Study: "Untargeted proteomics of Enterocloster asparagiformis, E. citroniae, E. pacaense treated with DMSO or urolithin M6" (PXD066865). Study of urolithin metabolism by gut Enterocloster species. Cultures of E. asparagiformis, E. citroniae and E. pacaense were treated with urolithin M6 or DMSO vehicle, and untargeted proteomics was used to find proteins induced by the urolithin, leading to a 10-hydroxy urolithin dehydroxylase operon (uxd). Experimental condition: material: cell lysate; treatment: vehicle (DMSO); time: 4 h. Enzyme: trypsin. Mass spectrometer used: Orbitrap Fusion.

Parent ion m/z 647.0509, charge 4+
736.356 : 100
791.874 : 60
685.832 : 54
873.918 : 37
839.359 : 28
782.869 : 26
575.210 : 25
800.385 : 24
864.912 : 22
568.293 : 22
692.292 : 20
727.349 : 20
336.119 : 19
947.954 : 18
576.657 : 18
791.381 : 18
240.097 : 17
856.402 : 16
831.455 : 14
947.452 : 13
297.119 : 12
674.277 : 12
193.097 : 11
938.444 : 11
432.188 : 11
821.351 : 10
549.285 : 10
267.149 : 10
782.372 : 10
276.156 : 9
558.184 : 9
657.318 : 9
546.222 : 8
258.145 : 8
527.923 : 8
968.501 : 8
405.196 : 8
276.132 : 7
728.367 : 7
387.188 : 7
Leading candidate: EQGYDVFFQTGTDEHGQKIEEK, 0.99
Mods: none
Molecular formula: C113H165N29O41
Calculated mass: 2584.1718 Da
Precursor error: +1.1 ppm
Intensity explained: 78%
Bonds covered: 10 of 21
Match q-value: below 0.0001
Precursor neutral mass: 2584.174 Da
Fragment annotation: 240.097: b2-H2O | 258.145: y2-H2O | 276.132: int(FQ) | 276.156: y2 | 297.119: b3-H2O | 336.119: int(GYD) | 387.188: y3-H2O | 405.196: y3 | 549.285: y9++ | 575.210: b5-H2O | 657.318: y11++ | 674.277: b6-H2O | 685.832: y12++ | 692.292: b6 | 727.349: y13-H2O++ | 736.356: y13++ | 791.381: y14-H2O++ | 791.874: y14-NH3++ | 800.385: y14++ | 821.351: b7-H2O | 831.455: y7 | 839.359: b7 | 864.912: y15-H2O++ | 873.918: y15++ | 938.444: y16-H2O++ | 947.452: y16++ | 947.954: y16++ isotope